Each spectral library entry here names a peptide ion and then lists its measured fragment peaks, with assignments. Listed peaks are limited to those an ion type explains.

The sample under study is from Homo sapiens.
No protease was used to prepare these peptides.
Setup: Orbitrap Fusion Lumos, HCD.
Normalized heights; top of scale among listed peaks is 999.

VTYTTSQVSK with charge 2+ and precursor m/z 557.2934
129.102 250 "y1-H2O"
136.076 339 "immonium Y"
173.129 465 "a2"
183.113 99 "b2-H2O"
201.123 388 "b2"
217.118 72 "y2-NH3"
234.145 57 "y2"
237.123 238 "TY-CO internal"
247.108 51 "TY-H2O internal"
265.118 107 "TY internal"
333.214 54 "y3"
346.176 117 "b3-H2O"
448.230 73 "y8-H2O^2"
465.233 56 "b4"
498.756 76 "y9-H2O^2"
548.304 169 "y5"
649.353 393 "y6"
750.400 644 "y7"
863.413 51 "b8-NH3"
895.452 123 "y8-H2O"
913.464 999 "y8"
996.500 113 "y9-H2O"
1014.510 376 "y9"
Confidence: firm

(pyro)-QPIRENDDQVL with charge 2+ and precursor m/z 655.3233
132.102 55 "y1"
231.170 84 "y2"
294.181 79 "a3"
476.213 45 "b8^2"
478.277 86 "b4"
589.774 59 "b10^2"
607.320 77 "b5"
721.364 85 "b6"
836.391 152 "b7"
951.417 498 "b8"
1051.477 53 "a9"
1079.475 999 "b9"
1150.550 68 "a10"
1178.542 101 "b10"
Confidence: firm

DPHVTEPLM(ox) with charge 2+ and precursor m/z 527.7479
110.071 90 "immonium H"
166.053 999 "y1"
173.128 86 "VT-CO internal"
183.149 57 "PL-CO internal"
201.123 36 "VT internal"
211.144 65 "PL internal"
235.119 122 "PH internal"
237.135 96 "HV internal"
279.137 95 "y2"
312.191 37 "y3-CH4SO"
332.135 50 "b3-H2O"
334.187 56 "PHV internal"
350.146 111 "b3"
376.190 234 "y3"
388.682 72 "b7^2"
421.218 38 "a4"
435.235 38 "PHVT internal"
449.214 165 "b4"
467.225 106 "HVTE internal"
550.262 66 "b5"
564.278 237 "PHVTE internal"
679.305 315 "b6"
776.358 61 "b7"
861.449 44 "a8"
889.441 145 "b8"
Confidence: firm